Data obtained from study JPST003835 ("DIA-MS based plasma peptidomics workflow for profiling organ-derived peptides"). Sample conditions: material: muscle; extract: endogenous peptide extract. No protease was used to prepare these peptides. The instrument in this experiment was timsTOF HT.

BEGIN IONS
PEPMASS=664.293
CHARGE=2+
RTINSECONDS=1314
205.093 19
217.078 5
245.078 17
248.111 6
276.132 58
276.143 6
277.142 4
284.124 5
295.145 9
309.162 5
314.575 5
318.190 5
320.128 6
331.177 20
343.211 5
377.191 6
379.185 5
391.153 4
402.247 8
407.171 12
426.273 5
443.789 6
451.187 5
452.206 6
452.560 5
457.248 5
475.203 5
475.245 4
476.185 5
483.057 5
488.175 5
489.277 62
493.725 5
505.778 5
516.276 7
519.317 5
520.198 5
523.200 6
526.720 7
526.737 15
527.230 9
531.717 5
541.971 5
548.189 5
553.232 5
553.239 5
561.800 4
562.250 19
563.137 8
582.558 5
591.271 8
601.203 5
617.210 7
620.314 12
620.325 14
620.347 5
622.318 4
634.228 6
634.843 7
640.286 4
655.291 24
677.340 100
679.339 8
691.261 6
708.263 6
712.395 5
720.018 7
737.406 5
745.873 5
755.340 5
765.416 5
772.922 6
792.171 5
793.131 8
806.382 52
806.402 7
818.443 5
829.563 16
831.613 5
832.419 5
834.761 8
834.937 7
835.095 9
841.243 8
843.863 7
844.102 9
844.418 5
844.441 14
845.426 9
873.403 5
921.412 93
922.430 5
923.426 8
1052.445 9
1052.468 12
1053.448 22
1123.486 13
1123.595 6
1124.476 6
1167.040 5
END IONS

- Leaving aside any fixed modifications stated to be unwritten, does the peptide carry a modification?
  No, nothing to report.

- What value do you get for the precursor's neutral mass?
  Neutral mass = 2 × (m/z − 1.00728) = 1326.571 Da.

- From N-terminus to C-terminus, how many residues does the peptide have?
  A total of 12 residues.

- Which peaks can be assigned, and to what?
  402.247: y3; 489.277: y4; 620.314: y5; 677.340: y6; 806.382: y7; 921.412: y8; 1052.445: y9; 526.737: y9(2+); 1123.486: y10; 562.250: y10(2+); 205.093: b2; 276.132: b3; 407.171: b4; 708.263: b7; 452.206: y8-H2O(2+); 553.239: y10-H2O(2+); 655.291: prec-H2O(2+); 245.078: internal DE

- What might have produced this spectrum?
  1) GFAMDEGMSQVR (prob. 99%)

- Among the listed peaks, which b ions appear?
  b2, b3, b4 and b7.

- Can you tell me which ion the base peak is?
  The peak at m/z 677.340 comes from y6, that is, the last 6 residues (GMSQVR), charge 1+.

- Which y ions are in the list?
  y3, y4, y5, y6, y7, y8, y9 and y10.

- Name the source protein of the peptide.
  Svs2 protein (Semg1, Q3B802), residues 284 to 295 (other genes whose proteins hold it: 1).